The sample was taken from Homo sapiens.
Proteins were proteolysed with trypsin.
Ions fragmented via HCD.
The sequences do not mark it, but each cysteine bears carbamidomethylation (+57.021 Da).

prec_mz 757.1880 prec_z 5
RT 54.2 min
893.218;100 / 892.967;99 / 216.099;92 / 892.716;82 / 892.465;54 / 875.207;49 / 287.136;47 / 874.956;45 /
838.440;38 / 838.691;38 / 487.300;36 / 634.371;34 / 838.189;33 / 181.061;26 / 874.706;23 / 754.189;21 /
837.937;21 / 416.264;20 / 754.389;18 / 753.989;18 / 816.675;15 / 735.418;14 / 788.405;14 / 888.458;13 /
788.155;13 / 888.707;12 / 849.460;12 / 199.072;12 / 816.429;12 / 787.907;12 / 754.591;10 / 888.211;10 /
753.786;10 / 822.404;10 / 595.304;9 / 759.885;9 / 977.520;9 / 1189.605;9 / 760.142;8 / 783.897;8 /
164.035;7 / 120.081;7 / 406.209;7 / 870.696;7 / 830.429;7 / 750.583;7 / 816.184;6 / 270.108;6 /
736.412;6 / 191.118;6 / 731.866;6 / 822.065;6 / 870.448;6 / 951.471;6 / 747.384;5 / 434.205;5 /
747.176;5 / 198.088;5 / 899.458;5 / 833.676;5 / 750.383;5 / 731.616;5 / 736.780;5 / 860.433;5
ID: SQAFSLILAHHIMGAGFGFHNIKDPDQNTFAGLAR (good)
Modified residues: none | Elemental formula: C171H257N49O47S | Theoretical neutral mass: 3780.8947 Da | Backbone bonds with an ion: 12 of 34 | Source protein: Toll-like receptor 5 (TLR5, O60602) | Stretches of unproven order: S1-Q2, S5-I12, M13-H20, N21-D24, P25-D26, G32-R35
Annotated peaks: 416.264 -> y4, 487.300 -> y5, 634.371 -> y6, 735.418 -> y7, 849.460 -> y8, 977.520 -> y9, 1189.605 -> y11, 595.304 -> y11^2, 830.429 -> y15^2, 822.065 -> y23^3, 216.099 -> b2, 287.136 -> b3, 434.205 -> b4, 198.088 -> b2-H2O, 199.072 -> b2-NH3, 270.108 -> b3-NH3, 406.209 -> a4, 753.786 -> precursor-NH3^5, 120.081 -> immonium F, 753.989 -> precursor-NH3^5 M+1, 754.189 -> precursor-NH3^5 M+2, 754.389 -> precursor-NH3^5 M+3, 822.404 -> y23^3 M+1